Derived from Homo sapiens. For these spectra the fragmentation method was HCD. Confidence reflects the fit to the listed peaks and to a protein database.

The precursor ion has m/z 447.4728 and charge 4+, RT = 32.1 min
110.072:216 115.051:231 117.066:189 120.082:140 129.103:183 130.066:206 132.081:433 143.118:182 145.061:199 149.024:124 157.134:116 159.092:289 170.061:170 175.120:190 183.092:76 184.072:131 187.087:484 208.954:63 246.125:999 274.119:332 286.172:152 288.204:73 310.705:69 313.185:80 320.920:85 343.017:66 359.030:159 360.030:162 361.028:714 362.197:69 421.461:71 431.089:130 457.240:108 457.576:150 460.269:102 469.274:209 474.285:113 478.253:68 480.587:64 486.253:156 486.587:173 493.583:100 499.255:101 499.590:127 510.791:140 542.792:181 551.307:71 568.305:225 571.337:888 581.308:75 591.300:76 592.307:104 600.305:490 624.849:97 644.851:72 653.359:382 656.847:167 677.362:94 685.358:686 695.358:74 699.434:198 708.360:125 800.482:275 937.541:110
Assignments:
175.120	y1 +R
288.204	y2 +I
474.285	y3 +W
571.337	y4 +P
286.172	y4²⁺
699.434	y5 +K
800.482	y6 +T
937.541	y7 +H
469.274	y7²⁺
313.185	y7³⁺
542.792	y8²⁺ +M(+15.99)
362.197	y8³⁺
600.305	y9²⁺ +D
656.847	y10²⁺ +L
685.358	y11²⁺ +G
457.240	y11³⁺
486.253	y12³⁺ +S
274.119	b2 +SW
460.269	y7-H2O²⁺
510.791	y8-CH4SO²⁺
568.305	y9-CH4SO²⁺
591.300	y9-H2O²⁺
624.849	y10-CH4SO²⁺
653.359	y11-CH4SO²⁺
246.125	a2
117.066	int(GS-CO)
145.061	int(GS)
110.072	imm H
159.092	imm W
457.576	y11³⁺ M+1
486.587	y12³⁺ M+1
Proposed sequence: SWGSGLDM(+15.99)HTKPWIR (high)
Modifications: oxidation on M8 | Calculated monoisotopic mass: 1785.8621 Da | Explained intensity: 60% | Cleavages seen: 13 of 14 | From protein: S-methylmethionine--homocysteine S-methyltransferase BHMT2 (BHMT2, Q9H2M3) | Position in protein: 321-335 | Residues whose order the peaks leave open: S1-W2